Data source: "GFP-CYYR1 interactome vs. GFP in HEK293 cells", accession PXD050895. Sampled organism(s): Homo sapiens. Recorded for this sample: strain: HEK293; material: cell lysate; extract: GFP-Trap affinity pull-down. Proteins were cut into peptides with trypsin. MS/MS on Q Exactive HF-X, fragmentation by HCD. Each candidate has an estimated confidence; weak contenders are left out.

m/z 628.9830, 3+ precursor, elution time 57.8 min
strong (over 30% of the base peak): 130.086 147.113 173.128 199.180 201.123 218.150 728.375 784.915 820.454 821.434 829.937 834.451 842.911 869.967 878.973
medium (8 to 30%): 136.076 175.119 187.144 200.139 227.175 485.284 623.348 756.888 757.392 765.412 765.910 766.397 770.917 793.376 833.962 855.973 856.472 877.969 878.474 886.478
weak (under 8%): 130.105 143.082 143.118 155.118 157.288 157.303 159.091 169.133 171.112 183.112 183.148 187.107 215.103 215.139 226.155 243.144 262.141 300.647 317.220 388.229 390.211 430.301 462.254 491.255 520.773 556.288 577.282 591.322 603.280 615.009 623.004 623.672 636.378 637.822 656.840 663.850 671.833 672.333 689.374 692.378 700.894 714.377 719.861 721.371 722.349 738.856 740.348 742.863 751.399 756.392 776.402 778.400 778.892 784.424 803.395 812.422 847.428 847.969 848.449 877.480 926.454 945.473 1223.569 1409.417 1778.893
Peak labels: 147.113 is y1, 173.128 is a2, 130.086 is y1-NH3, 842.911 is y15(2+), 201.123 is b2, 793.376 is y14(2+), 136.076 is immonium Y, 262.141 is y2, 722.349 is y6-H2O, 462.254 is y4, 740.348 is y6, 803.395 is b15-H2O(2+), 183.112 is b2-H2O, 742.863 is y13(2+), 926.454 is y8, 577.282 is y5
Interpretation: TVVTVRDGMSVYDSLDK (confidence 0.99)
Calculated monoisotopic mass: 1883.9299 Da | Precursor error: -1.4 ppm | Intensity explained: 24% | Bond coverage: 9 of 16 | Organism: Homo sapiens | Order not fixed by the main ion series: T1-V2, V5-M9, S10-V11, S14-L15